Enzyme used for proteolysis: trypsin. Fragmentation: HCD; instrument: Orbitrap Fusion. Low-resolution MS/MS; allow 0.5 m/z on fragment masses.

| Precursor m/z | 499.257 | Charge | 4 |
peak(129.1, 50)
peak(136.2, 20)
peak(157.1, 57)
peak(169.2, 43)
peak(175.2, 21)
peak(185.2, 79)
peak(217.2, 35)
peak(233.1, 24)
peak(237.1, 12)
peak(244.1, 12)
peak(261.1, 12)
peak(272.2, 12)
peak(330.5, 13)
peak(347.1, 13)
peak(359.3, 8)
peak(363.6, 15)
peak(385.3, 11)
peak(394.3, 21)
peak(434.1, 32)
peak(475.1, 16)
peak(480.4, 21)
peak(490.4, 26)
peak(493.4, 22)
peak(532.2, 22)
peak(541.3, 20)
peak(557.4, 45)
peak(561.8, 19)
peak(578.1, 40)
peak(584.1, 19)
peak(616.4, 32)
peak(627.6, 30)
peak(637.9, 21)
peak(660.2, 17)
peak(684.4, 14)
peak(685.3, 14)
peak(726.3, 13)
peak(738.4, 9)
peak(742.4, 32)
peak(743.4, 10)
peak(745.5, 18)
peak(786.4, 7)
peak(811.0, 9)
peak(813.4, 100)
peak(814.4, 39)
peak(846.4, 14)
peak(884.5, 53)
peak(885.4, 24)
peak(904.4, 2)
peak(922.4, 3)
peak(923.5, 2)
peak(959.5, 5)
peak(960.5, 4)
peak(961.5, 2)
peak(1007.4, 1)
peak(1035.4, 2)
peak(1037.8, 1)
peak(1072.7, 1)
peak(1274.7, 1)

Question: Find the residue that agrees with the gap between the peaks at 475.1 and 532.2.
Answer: That is a gap of 57.1, so it matches glycine (G) (residue mass 57.0).

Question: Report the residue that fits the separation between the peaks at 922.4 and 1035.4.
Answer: The spacing of 113.0 matches leucine or isoleucine (L/I), whose residue mass is 113.1.

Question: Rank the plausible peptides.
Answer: LMEMSKDSLLGEKGQTAR 0.99

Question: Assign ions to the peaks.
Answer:
157.1 y1-H2O
175.2 y1
217.2 a2
347.1 y3
475.1 y4
480.4 y9^2
532.2 y5
541.3 y15^3
584.1 y16^3 or b16^3
637.9 y12^2
660.2 y6
745.5 y14^2
811.0 y15^2
846.4 y8
922.4 b8
923.5 b8 isotope
959.5 y9
960.5 y9 isotope
1035.4 b9
1072.7 y10
1274.7 y12

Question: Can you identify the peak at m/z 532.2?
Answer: The annotation at m/z 532.2 is y5, which stands for the last 5 residues (GQTAR), charge 1+.

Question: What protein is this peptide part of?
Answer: DNA replication licensing factor MCM7 (Mcm7, Q61881), residues 636 to 653.

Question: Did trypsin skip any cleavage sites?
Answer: 2 found, after K6 and K13.